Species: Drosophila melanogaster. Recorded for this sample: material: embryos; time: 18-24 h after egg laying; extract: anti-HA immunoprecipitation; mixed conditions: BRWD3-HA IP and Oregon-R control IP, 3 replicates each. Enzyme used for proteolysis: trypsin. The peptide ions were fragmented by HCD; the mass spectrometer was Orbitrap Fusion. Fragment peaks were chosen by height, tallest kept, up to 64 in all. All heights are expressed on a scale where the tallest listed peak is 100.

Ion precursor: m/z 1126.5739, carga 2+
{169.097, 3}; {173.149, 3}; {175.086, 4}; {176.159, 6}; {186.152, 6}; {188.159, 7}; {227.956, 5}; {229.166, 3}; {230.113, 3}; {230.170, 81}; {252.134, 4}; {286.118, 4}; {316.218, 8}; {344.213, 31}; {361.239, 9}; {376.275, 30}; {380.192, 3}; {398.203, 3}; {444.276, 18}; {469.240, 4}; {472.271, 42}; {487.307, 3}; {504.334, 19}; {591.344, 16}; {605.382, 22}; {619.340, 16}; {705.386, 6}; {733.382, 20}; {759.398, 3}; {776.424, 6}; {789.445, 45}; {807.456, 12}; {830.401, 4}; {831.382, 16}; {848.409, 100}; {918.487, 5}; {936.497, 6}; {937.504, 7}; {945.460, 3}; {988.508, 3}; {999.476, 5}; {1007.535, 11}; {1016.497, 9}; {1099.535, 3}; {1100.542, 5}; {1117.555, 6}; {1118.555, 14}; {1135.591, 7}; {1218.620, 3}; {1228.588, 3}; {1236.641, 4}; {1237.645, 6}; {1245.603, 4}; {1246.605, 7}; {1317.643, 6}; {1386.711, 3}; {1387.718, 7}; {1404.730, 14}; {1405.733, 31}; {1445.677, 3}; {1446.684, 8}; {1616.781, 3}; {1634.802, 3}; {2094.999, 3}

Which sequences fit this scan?
(+229.16)-NQFNDPATQAEW(+15.99)TQK(+229.16), highly likely

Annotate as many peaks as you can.
169.097: internal PA
230.113: internal TQ
230.170: tag ion
316.218: a1
344.213: b1
376.275: y1
398.203: internal PATQ
444.276: a2
469.240: internal PATQA
472.271: b2
487.307: y2-NH3
504.334: y2
591.344: a3
605.382: y3
619.340: b3
705.386: a4
733.382: b4
789.445: y4-H2O
807.456: y4
830.401: b5-H2O
831.382: b5-NH3
848.409: b5
918.487: y5-H2O
936.497: y5
937.504: y5 iso1
945.460: b6
988.508: a7
999.476: b7-NH3
1007.535: y6
1016.497: b7
1099.535: b8-H2O
1117.555: b8
1135.591: y7
1218.620: y8-H2O
1228.588: b9-NH3
1236.641: y8
1237.645: y8 iso1
1245.603: b9
1386.711: y10-H2O
1404.730: y10
1445.677: b11
1616.781: y12-NH3

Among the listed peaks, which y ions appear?
y1, y2, y3, y4, y5, y6, y7, y8 and y10.

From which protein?
LP03737p1 (zip-RC, J7JVR0), residues 20 to 34 (not unique: other genes encoding it, 3).